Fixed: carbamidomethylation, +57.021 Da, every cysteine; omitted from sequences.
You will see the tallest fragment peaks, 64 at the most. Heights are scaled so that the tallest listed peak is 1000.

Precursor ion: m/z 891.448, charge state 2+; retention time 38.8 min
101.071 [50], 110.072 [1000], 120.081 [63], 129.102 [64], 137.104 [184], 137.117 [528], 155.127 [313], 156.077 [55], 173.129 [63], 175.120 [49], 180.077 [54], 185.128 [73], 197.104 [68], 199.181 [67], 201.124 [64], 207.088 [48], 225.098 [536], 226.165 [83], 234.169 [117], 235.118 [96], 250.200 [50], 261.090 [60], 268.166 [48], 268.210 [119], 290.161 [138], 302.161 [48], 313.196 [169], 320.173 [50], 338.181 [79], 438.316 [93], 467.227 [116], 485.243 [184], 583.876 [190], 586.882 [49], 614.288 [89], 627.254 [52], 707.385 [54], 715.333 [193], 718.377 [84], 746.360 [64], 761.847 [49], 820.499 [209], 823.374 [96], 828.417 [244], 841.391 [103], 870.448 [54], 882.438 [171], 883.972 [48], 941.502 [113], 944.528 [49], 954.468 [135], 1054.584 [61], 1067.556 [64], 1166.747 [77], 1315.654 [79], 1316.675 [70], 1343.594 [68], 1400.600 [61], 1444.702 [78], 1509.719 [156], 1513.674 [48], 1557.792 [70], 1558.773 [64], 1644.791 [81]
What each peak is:
ion	m/z
y1	155.127
y2	226.165
y3	313.196
y5	485.243
y6	614.288
y7	715.333
y8	828.417
y9	941.502
y10	1054.584
y12	1315.654
y13	1444.702
y14	1557.792
b2	225.098
b3	338.181
b4	467.227
b5	627.254
b7	841.391
b8	954.468
b9	1067.556
y1-H2O	137.117
b2-H2O	207.088
b3-H2O	320.173
b7-H2O	823.374
a2	197.104
precursor-H2O^2+	882.438
int(SL-CO)	173.129
int(SL)	201.124
H immonium	110.072
Interpretation: HSLECTLILTEGDSAK(+8.01)
Certainty: 0.99
PTMs: a heavy SILAC label on K16
Molecular formula: C68[13C]6H124N18[15N]2O28S
Explained intensity: 63%
Backbone bonds with an ion: 13 of 15
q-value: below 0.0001
Precursor neutral mass: 1780.881 Da
Residues whose order the peaks leave open: H1-S2, G12-D13

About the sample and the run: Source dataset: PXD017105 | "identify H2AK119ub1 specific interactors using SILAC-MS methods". The sample was prepared from Homo sapiens. Sample details: strain: HEK293T; material: nuclear extract pull-down; extract: mononucleosome pull-down, in-gel digest; bait: H2AK119ub1 mononucleosome and unmodified H2A mononucleosome mixed. The sample was digested using trypsin. Spectra were recorded on Q Exactive using HCD fragmentation.